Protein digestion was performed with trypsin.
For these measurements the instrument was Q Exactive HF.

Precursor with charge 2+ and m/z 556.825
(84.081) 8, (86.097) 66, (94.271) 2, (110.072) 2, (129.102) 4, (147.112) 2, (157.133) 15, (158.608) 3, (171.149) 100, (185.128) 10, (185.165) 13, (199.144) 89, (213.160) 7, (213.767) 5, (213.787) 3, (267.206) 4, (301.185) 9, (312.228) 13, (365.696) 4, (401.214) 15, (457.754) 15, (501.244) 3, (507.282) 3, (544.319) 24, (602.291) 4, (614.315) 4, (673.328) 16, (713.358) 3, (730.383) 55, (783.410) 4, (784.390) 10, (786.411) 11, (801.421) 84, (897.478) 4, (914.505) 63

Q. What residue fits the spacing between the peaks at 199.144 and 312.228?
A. Between the peaks lies a gap of 113.084, matching leucine or isoleucine (L/I), for which the residue mass is 113.084.

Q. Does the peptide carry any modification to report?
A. None.

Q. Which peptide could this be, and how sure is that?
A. VVIAGESRGPK - 0.99

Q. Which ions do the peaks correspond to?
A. 84.08 [Imm-K-NH3], 86.10 [Imm-L/I], 129.10 [y1-H2O], 147.11 [y1], 157.13 [IA-CO internal], 171.15 [a2], 185.13 [IA internal], 185.17 [VI-CO internal], 199.14 [b2], 213.16 [VI internal], 301.19 [y3], 312.23 [b3], 365.70 [y7++], 401.21 [y8++], 457.75 [y9++], 544.32 [y5], 713.36 [y7-NH3], 730.38 [y7], 783.41 [y8-H2O], 784.39 [y8-NH3], 801.42 [y8], 897.48 [y9-NH3], 914.51 [y9]

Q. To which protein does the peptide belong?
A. Methionine adenosyltransferase (SAMN04488557_3453, A0A1I7NTQ4, Hyphomicrobium facile), residues 60 to 70.

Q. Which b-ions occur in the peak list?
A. b2 and b3.

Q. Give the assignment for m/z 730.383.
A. The signal at m/z 730.383 corresponds to y7, namely the last 7 residues (GESRGPK), charge 1+.

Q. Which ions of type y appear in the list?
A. y1, y3, y5, y7, y8 and y9.